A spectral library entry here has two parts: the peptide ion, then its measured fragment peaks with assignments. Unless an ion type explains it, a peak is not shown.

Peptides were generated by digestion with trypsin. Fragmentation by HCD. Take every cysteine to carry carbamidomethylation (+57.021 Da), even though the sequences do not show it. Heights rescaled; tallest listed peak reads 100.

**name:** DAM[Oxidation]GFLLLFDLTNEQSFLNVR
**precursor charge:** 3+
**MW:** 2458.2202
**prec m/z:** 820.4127
#m/z | I(rel) | assignment
120.081 | 77 | imm F
159.077 | 11 | a2
175.119 | 48 | y1
187.071 | 8 | b2
187.144 | 36 | internal LT-28
197.128 | 10 | internal LT-18
199.181 | 9 | internal LL-28
201.124 | 27 | internal DL-28
215.139 | 18 | internal LT
216.098 | 18 | internal TN
227.176 | 18 | internal LL
229.118 | 8 | internal DL
233.165 | 21 | internal FL-28
244.093 | 8 | internal NE
261.160 | 10 | internal FL
263.103 | 19 | internal FD
274.187 | 27 | y2
318.182 | 18 | internal GFL
330.167 | 7 | internal DLT
334.107 | 11 | b3
352.133 | 9 | internal M[Oxidation]GF
376.187 | 26 | internal LFD
388.231 | 35 | y3
391.128 | 10 | b4
474.198 | 7 | b5-64
501.314 | 48 | y4
510.202 | 19 | a5
538.195 | 19 | b5
633.269 | 6 | b6-18
648.385 | 32 | y5
651.280 | 27 | b6
700.365 | 9 | b7-64
735.415 | 100 | y6
746.353 | 20 | b7-18
764.360 | 33 | b7
813.449 | 8 | b8-64
845.459 | 6 | y7-18
846.448 | 10 | y7-17
863.474 | 68 | y7
877.446 | 19 | b8
975.495 | 8 | y8-17
992.514 | 27 | y8
1106.562 | 48 | y9
1190.584 | 22 | y10-17
1207.600 | 31 | y10
1303.663 | 7 | y11-17
Match confidence: almost certain, 99%

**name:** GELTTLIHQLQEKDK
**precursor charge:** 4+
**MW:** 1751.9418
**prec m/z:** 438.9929
#m/z | I(rel) | assignment
102.055 | 31 | imm E
110.072 | 54 | imm H
129.102 | 58 | y1-18
130.086 | 32 | y1-17
147.113 | 22 | y1
159.077 | 100 | a2
187.071 | 90 | b2
244.129 | 9 | y2-18
262.139 | 18 | y2
364.233 | 8 | internal LIH
379.209 | 10 | internal IHQ
390.234 | 10 | y3
513.272 | 43 | y8^2+
569.815 | 27 | y9^2+
626.356 | 20 | y10^2+
626.858 | 23 | y10^2+ isotope
647.334 | 9 | y5
676.878 | 28 | y11^2+
727.402 | 9 | y12^2+
727.903 | 11 | y12^2+ isotope
760.419 | 30 | y6
870.466 | 9 | y7-18
871.449 | 24 | y7-17
888.479 | 35 | y7
1025.541 | 41 | y8
Match confidence: almost certain, 99%

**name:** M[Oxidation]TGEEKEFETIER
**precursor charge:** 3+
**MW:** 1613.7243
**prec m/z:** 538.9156
#m/z | I(rel) | assignment
102.056 | 26 | imm E
120.081 | 80 | imm F
141.066 | 11 | internal TG-18
159.077 | 16 | internal TG
175.119 | 75 | y1
185.093 | 14 | b2-64
187.072 | 19 | internal GE
221.095 | 16 | a2
240.135 | 38 | internal EK-18
249.090 | 16 | b2
258.145 | 44 | internal EK
287.135 | 11 | y2-17
304.162 | 39 | y2
417.246 | 34 | y3
518.294 | 100 | y4
526.277 | 15 | y8^2+
629.326 | 12 | y5-18
647.337 | 68 | y5
683.829 | 23 | y11^2+
734.355 | 10 | y12^2+
794.405 | 75 | y6
905.438 | 16 | y7-18
923.447 | 64 | y7
1051.540 | 18 | y8
Match confidence: almost certain, 99%

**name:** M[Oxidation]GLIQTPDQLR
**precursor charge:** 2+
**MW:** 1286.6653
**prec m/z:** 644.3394
#m/z | I(rel) | assignment
141.066 | 6 | b2-64
175.119 | 52 | y1
205.064 | 60 | b2
254.150 | 29 | b3-64
284.197 | 6 | internal GLI
288.204 | 10 | y2
290.154 | 28 | a3
318.148 | 100 | b3
367.234 | 20 | b4-64
416.262 | 32 | y3
628.342 | 55 | y5
729.390 | 56 | y6
839.439 | 22 | y7-18
840.425 | 19 | y7-17
857.447 | 80 | y7
970.533 | 64 | y8
Match confidence: almost certain, 99%